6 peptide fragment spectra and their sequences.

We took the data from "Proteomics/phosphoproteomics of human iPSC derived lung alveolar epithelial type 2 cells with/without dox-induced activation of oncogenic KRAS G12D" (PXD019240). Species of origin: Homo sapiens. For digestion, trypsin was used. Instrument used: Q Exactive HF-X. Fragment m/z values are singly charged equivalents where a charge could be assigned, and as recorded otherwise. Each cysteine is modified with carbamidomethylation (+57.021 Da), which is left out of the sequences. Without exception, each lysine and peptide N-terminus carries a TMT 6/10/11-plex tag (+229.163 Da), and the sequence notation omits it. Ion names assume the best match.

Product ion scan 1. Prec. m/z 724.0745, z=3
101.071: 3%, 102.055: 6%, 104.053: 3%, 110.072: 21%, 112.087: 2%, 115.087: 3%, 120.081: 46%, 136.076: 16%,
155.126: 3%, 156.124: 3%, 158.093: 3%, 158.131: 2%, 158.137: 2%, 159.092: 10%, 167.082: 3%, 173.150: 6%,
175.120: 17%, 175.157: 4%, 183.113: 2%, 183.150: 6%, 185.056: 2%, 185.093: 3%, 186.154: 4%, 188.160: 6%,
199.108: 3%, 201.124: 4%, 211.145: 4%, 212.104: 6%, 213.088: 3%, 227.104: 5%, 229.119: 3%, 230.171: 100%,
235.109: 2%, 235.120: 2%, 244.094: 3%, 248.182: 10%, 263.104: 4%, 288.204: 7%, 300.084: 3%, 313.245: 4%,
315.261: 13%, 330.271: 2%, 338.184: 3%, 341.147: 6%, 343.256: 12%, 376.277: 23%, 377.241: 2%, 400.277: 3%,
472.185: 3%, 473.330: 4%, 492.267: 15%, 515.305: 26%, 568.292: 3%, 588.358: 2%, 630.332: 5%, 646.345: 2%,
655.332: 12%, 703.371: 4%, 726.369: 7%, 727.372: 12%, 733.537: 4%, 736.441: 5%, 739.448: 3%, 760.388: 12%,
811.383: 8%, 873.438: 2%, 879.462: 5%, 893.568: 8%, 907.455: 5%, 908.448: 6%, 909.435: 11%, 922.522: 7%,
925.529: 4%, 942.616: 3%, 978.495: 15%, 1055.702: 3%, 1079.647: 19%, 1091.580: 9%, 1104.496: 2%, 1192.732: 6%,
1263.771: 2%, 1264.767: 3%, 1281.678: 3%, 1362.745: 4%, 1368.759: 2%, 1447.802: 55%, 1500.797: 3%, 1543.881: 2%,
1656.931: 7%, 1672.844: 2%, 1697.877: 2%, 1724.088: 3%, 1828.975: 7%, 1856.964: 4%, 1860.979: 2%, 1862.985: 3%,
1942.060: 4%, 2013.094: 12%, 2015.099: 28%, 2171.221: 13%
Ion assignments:
y1 +K: 376.277
y2 +K: 733.537
y3 +C: 893.568
y4 +W: 1079.647
y5 +I: 1192.732
y6 +A: 1263.771
b1 +I: 343.256
b2 +G: 400.277
b3 +D: 515.305
b4 +M: 646.345
b5 +G: 703.371
b6 +G: 760.388
b7 +F: 907.455
b8 +A: 978.495
b9 +I: 1091.580
y5-NH3^2: 588.358
a1: 315.261
a7: 879.462
Imm-M: 104.053
Imm-F: 120.081
Imm-W: 159.092
cleaved tag: 230.171
y6+i: 1264.767
Rank 1: IGDMGGFAIWCKK
ID confidence: secure, 99%
Other candidates: none
Matched intensity: 42%
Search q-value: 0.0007

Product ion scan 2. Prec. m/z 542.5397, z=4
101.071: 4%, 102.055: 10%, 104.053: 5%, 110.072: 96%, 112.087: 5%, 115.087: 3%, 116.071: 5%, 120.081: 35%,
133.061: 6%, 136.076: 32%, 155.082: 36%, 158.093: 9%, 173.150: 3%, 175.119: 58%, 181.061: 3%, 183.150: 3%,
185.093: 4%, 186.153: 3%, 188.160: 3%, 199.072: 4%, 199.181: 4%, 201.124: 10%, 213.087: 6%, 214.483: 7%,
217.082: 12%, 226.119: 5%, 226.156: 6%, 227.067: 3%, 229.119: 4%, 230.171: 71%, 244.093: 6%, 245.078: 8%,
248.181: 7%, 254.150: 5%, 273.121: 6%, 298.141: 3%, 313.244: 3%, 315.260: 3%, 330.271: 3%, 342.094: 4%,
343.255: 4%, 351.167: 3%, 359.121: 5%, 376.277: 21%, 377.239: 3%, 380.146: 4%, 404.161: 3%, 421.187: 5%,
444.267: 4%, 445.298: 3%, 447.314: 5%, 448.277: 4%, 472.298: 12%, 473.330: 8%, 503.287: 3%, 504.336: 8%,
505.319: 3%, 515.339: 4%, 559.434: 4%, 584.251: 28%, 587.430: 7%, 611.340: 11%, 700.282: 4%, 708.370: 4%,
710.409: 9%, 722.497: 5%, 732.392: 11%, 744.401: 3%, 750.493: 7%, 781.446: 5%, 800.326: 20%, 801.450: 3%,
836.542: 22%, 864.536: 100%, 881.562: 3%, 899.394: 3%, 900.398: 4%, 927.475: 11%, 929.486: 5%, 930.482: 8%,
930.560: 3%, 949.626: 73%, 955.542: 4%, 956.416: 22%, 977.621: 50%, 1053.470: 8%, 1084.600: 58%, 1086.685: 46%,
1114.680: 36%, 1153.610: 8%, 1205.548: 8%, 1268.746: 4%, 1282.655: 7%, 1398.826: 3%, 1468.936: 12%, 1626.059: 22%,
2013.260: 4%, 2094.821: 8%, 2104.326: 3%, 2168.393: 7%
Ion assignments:
y1 +R: 175.119
y3 +MD: 421.187
y4 +Y: 584.251
y6 +TD: 800.326
y7 +V: 899.394
y8 +G: 956.416
y9 +P: 1053.470
b1 +K: 587.430
b2 +Y: 750.493
b3 +N: 864.536
b4 +L: 977.621
b5 +H: 1114.680
b7 +PG: 1268.746
y1-NH3: 158.093
y2-NH3: 273.121
y3-NH3: 404.161
a1: 559.434
a2: 722.497
a3: 836.542
a4: 949.626
a5: 1086.685
internal-PG: 155.082
internal-TD-H2O: 199.072
internal-VT: 201.124
internal-TD: 217.082
internal-PGV: 254.150
internal-TDY: 380.146
Imm-M: 104.053
Imm-H: 110.072
Imm-R-NH3: 112.087
Imm-Y: 136.076
cleaved tag: 230.171
Rank 1: KYNLHPGVTDYMDR
ID confidence: secure, 99%
Other candidates: none
Matched intensity: 63%
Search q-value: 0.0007

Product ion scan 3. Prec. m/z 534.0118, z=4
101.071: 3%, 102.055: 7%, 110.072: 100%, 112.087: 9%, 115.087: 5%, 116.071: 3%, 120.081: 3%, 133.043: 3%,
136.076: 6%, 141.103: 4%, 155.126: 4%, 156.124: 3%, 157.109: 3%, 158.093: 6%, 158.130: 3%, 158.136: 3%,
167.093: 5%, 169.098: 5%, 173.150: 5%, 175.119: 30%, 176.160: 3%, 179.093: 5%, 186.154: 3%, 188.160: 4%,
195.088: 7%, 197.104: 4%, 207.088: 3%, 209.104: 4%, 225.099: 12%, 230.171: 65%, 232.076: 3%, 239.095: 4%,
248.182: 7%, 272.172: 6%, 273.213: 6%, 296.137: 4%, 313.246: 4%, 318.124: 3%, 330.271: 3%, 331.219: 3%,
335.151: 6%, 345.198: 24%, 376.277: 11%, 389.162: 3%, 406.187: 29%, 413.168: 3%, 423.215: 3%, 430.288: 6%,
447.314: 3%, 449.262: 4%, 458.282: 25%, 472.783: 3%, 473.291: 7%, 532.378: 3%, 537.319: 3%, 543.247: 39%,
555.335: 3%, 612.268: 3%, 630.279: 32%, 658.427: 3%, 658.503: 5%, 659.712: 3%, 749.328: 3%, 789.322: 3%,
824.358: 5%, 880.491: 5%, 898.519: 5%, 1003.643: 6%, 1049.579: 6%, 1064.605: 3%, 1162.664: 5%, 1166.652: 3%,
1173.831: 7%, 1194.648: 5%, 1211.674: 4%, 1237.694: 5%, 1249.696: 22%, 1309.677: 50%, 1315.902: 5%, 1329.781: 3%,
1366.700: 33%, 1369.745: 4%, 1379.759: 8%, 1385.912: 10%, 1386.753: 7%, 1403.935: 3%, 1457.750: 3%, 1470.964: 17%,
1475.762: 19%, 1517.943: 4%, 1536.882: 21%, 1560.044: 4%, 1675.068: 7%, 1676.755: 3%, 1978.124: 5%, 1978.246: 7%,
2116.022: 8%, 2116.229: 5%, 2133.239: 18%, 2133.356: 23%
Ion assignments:
y1 +R: 175.119
y2 +C: 335.151
y3 +A: 406.187
y4 +H: 543.247
y5 +S: 630.279
y7 +GH: 824.358
b1 +D: 345.198
b2 +L: 458.282
b3 +P: 555.335
b5^2 +WR: 449.262
b8 +PAE: 1194.648
b9 +D: 1309.677
b10 +G: 1366.700
y1-H2O: 157.109
y1-NH3: 158.093
y2-NH3: 318.124
y3-NH3: 389.162
y5-H2O: 612.268
y6-H2O: 749.328
b3-H2O: 537.319
b5-NH3: 880.491
a2: 430.288
a8: 1166.652
internal-PA-CO: 141.103
internal-GH-CO: 167.093
internal-PA: 169.098
internal-GH: 195.088
internal-HS-CO: 197.104
internal-HS-H2O: 207.088
internal-HA: 209.104
internal-HS: 225.099
internal-AC: 232.076
internal-SHA: 296.137
internal-PAED: 413.168
Imm-E: 102.055
Imm-H: 110.072
Imm-R-NH3: 112.087
Imm-C(cam): 133.043
cleaved tag: 230.171
Rank 1: DLPWRPAEDGHSHACR
ID confidence: secure, 99%
Other candidates: none
Matched intensity: 60%
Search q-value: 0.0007

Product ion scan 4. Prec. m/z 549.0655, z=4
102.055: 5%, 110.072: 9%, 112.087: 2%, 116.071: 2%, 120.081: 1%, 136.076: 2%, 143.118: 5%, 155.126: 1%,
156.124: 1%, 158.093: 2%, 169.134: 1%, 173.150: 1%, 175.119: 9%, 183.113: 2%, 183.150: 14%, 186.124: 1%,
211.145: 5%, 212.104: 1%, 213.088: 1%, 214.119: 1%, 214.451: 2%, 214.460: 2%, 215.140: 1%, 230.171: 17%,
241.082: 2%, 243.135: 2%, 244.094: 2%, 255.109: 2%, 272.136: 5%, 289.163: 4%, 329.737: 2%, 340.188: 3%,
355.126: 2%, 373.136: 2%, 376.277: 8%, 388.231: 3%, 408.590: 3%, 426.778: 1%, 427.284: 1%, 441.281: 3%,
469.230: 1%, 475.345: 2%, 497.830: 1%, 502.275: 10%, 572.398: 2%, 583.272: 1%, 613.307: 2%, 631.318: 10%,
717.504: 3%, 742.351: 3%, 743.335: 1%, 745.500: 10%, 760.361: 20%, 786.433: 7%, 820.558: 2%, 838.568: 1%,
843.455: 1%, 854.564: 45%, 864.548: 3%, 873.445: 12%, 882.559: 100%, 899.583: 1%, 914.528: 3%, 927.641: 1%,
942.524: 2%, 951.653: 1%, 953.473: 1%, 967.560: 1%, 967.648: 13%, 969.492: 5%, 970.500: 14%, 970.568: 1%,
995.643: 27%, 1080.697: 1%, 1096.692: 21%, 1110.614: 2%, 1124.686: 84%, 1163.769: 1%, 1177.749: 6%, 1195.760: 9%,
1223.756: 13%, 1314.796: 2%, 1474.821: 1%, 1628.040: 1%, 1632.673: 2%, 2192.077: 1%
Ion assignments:
y1 +R: 175.119
y2 +N: 289.163
y3 +V: 388.231
y4 +N: 502.275
y5 +E: 631.318
y6 +E: 760.361
y7 +L: 873.445
y8 +P: 970.500
b2^2 +AK: 329.737
b3 +S: 745.500
b4 +H: 882.559
b5 +L: 995.643
b6 +E: 1124.686
b7 +V: 1223.756
b7^3: 408.590
y1-NH3: 158.093
y2-NH3: 272.136
y5-H2O: 613.307
y6-H2O: 742.351
y6-NH3: 743.335
y8-NH3: 953.473
b4-H2O: 864.548
a3: 717.504
a4: 854.564
a5: 967.648
a6: 1096.692
a7: 1195.760
internal-PL-CO: 183.150
internal-NV-CO: 186.124
internal-PL: 211.145
internal-NV: 214.119
internal-LE-CO: 215.140
internal-LE: 243.135
internal-EN: 244.094
internal-PLE: 340.188
internal-EEN-H2O: 355.126
internal-EEN: 373.136
internal-PLEE: 469.230
internal-PLEEN: 583.272
Imm-E: 102.055
Imm-H: 110.072
Imm-R-NH3: 112.087
cleaved tag: 230.171
Rank 1: AKSHLEVPLEENVNR
ID confidence: secure, 99%
Other candidates: none
Matched intensity: 85%
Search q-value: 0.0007

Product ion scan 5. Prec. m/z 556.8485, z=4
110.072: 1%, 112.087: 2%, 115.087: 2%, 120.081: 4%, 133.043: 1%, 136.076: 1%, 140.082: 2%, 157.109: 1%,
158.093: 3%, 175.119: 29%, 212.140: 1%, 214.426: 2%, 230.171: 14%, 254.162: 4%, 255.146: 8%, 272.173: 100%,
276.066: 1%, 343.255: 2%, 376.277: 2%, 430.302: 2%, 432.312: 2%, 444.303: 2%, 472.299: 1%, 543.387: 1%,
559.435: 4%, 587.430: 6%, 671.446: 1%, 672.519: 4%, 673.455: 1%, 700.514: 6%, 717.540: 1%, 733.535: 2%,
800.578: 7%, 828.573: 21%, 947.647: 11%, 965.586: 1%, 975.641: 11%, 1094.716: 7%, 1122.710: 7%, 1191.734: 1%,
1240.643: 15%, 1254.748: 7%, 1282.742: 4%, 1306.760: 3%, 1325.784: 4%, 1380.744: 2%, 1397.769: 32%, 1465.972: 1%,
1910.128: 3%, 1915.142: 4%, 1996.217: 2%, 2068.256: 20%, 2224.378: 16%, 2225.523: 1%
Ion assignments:
y1 +K: 376.277
y2 +K: 733.535
y6: 1465.972
b1 +L: 343.255
b2 +E: 472.299
a2: 444.303
prec: 2224.378
Imm-F: 120.081
cleaved tag: 230.171
Rank 1: LEASELFKDKK
ID confidence: probable, 90%
Other candidates: none
Matched intensity: 11%
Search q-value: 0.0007

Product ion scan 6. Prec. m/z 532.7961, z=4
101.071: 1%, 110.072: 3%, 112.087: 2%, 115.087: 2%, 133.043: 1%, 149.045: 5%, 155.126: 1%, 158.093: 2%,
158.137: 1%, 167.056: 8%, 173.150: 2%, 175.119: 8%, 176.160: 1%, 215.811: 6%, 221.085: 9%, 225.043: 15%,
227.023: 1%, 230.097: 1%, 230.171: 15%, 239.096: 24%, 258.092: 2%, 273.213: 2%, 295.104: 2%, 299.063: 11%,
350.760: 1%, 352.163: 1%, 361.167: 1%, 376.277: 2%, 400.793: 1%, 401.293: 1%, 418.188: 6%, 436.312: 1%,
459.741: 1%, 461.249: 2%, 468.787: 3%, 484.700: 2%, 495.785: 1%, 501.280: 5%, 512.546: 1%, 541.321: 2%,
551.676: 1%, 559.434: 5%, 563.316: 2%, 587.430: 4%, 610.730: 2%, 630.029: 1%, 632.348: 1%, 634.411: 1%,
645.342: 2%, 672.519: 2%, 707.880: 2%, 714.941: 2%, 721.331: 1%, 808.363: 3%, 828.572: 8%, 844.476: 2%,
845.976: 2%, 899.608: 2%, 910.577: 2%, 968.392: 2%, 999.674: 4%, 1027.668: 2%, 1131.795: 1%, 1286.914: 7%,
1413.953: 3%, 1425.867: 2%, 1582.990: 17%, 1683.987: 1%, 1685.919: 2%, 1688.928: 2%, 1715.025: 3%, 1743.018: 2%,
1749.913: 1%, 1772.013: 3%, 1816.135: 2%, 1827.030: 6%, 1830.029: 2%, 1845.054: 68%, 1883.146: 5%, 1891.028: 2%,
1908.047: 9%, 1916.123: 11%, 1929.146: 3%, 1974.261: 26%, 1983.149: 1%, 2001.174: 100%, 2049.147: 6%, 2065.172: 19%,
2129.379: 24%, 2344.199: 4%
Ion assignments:
y1 +R: 175.119
b1 +K: 587.430
b2^2 +L: 350.760
b3 +Q: 828.572
b4 +A: 899.608
b5 +Q: 1027.668
y1-NH3: 158.093
y3-CH4SO: 418.188
b8-CH4SO: 1582.990
b9-CH4SO: 1743.018
a1: 559.434
a2: 672.519
a5: 999.674
Imm-Q: 101.071
Imm-R-NH3: 112.087
Imm-C(cam): 133.043
cleaved tag: 230.171
Rank 1: KLQAQM(+15.99)KDCM(+15.99)R
ID confidence: probable, 90%
Other candidates: none
Matched intensity: 15%
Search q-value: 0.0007